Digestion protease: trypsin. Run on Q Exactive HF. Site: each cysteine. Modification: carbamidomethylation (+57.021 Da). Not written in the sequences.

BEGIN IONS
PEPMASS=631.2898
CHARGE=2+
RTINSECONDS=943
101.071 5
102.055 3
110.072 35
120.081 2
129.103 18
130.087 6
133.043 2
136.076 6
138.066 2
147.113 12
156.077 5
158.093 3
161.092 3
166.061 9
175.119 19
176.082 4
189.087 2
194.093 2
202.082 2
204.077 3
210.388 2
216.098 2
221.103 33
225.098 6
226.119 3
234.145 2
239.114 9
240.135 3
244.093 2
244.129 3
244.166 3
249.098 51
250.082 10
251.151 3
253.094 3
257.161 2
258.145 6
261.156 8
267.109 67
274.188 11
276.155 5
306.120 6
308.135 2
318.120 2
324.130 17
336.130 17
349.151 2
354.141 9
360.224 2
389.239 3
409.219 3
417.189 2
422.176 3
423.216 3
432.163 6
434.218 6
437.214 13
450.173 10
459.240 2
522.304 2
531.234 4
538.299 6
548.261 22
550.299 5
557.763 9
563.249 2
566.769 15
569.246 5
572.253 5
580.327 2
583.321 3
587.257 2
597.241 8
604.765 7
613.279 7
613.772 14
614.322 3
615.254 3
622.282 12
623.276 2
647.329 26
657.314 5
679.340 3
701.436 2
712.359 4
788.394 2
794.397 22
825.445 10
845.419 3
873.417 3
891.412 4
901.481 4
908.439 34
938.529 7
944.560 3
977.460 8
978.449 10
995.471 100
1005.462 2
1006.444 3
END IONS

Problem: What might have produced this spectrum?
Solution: {"EHSNFVNCVR": "99%"}

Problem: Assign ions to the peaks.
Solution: y8 (995.471), b2 (267.109), b2-18 (249.098), immonium H (110.072), y7 (908.439), y5 (647.329), y4 (548.261), y6 (794.397), y1 (175.119), b3-18 (336.130), y9^2 (566.769), precursor-18^2 (622.282), y2 (274.188), y8-17 (978.449), b4-18 (450.173), a2 (239.114), y9-18^2 (557.763), b3 (354.141), y8-18 (977.460), b5-18 (597.241), y3 (434.218), HS internal (225.098), y4-17 (531.234), y7-17 (891.412), b5 (615.254), y1-17 (158.093), a1 (102.055), y3-17 (417.189), immonium F (120.081), a5 (587.257), SN internal (202.082), immonium C(cam) (133.043), y2-17 (257.161), b6-17^2 (349.151)

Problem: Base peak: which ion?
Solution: The peak at m/z 995.471 is the ion y8, which here means the last 8 residues (SNFVNCVR), charge 1+.

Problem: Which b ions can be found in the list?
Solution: b2, b3 and b5.